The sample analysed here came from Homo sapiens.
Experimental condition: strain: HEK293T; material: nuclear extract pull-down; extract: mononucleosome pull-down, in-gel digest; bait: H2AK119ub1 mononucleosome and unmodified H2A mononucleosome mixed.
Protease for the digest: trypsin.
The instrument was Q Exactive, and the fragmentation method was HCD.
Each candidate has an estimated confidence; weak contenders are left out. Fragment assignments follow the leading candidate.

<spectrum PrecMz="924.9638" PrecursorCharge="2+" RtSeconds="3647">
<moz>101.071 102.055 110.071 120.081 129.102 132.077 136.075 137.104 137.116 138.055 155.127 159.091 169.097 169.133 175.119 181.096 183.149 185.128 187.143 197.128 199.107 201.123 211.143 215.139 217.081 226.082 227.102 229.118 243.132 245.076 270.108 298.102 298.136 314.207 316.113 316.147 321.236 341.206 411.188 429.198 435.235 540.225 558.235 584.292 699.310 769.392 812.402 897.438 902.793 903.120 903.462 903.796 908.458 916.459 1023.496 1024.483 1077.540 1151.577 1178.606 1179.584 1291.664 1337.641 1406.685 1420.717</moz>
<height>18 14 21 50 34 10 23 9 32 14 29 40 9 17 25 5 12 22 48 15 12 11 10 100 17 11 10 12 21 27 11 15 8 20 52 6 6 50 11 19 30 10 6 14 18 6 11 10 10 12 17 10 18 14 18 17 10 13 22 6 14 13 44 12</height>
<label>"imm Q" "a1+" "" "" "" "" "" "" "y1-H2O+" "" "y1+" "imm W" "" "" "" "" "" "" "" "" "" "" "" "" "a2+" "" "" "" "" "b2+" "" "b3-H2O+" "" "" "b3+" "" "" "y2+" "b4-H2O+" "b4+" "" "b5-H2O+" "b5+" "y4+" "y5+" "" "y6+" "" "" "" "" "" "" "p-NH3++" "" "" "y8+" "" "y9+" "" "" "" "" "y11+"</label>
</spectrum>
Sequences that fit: {"EDALELTEK[Label:13C(6)15N(2)]LDQDWK[Label:13C(6)15N(2)]": "99%"}
PTMs: a heavy SILAC label on K9 and a heavy SILAC label on K15
Elemental formula: C68[13C]12H125N15[15N]4O30
Precursor mass error: +0.4 ppm
Bond coverage: 11 of 14
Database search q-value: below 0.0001
Residues the ladder does not order: E1-D2, E8-K9, Q12-D13